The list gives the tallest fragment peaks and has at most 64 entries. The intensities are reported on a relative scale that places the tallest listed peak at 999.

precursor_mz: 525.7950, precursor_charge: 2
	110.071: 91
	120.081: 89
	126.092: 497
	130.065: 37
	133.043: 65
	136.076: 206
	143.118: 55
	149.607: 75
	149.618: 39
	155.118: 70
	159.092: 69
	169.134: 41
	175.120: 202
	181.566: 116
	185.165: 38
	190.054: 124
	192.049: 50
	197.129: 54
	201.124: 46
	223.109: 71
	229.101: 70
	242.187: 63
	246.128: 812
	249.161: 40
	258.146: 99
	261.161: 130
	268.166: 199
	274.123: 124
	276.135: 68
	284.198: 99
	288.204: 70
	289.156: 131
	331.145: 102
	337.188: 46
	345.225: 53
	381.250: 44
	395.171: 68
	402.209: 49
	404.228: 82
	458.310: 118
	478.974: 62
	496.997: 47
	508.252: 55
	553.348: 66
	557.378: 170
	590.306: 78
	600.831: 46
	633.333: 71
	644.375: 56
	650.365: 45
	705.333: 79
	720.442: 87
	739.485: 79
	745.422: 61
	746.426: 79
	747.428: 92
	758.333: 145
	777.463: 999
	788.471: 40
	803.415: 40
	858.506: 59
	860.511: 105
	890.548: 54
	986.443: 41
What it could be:
* C(+57.02)IGYVLK(+42.01)R 99%
Molecular formula: C47H79N13O12S | Theoretical neutral mass: 1049.5692 Da | Mass error: +6.0 ppm | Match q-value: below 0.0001 | From protein: Anion/proton exchange transporter GEF1 (GEF1, P37020) | Residues: 638-645 | Species: Saccharomyces cerevisiae
Matched peaks: 126.092 immonium K(ac)-NH3 | 133.043 a1 | 136.076 immonium Y | 143.118 immonium K(ac) | 175.120 y1 | 246.128 a2 | 274.123 b2 | 284.198 int(LK(+42.01)) | 331.145 b3 | 345.225 y2 | 458.310 y3 | 557.378 y4 | 720.442 y5 | 777.463 y6 | 890.548 y7

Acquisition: This sample is of Saccharomyces cerevisiae origin. The sample: material: cells; medium: medium lacking leucine and uracil. The enzyme used for digestion was trypsin. Fragment spectra were generated by HCD and measured on Orbitrap Eclipse.